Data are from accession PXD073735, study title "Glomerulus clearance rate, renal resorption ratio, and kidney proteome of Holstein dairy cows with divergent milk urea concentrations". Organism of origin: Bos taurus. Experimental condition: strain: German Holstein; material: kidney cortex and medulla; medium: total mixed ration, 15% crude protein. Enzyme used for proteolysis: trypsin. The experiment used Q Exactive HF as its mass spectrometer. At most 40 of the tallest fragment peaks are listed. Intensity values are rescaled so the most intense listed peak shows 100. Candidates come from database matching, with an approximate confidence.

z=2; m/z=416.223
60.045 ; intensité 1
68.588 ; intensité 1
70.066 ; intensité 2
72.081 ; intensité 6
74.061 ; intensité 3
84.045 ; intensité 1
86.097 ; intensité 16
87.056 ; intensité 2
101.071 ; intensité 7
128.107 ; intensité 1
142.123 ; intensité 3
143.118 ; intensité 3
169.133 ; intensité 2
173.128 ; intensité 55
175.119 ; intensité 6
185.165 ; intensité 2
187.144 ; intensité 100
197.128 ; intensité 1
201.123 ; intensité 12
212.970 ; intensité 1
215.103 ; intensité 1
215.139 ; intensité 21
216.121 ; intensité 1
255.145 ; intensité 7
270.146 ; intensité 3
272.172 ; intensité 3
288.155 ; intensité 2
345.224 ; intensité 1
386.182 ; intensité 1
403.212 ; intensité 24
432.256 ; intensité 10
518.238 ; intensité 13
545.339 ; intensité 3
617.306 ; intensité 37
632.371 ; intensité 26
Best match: TIVDMPR
Posterior probability: 0.99
Monoisotopic mass: 830.4320 Da; Matched intensity: 64%; Bonds covered: 5 of 6; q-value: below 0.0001; Species: Bos taurus; Precursor neutral mass: 830.431 Da; Residues whose order the peaks leave open: T1-I2
Annotated peaks:
  187.144 a_2
  617.306 y_5
  403.212 y_3
  215.139 b_2
  86.097 imm L/I
  518.238 y_4
  255.145 y_2-NH3
  175.119 y_1
  72.081 imm V
  272.172 y_2
  74.061 a_1
  70.066 imm P
  215.103 internal-VD
  197.128 b_2-H2O
  386.182 y_3-NH3
Another precursor seems to contribute: SISISVAR/2 at m/z 416.75, with b_2 201.123, b_3 288.155, y_3 345.224, y_4 432.256, y_5 545.339, y_6 632.371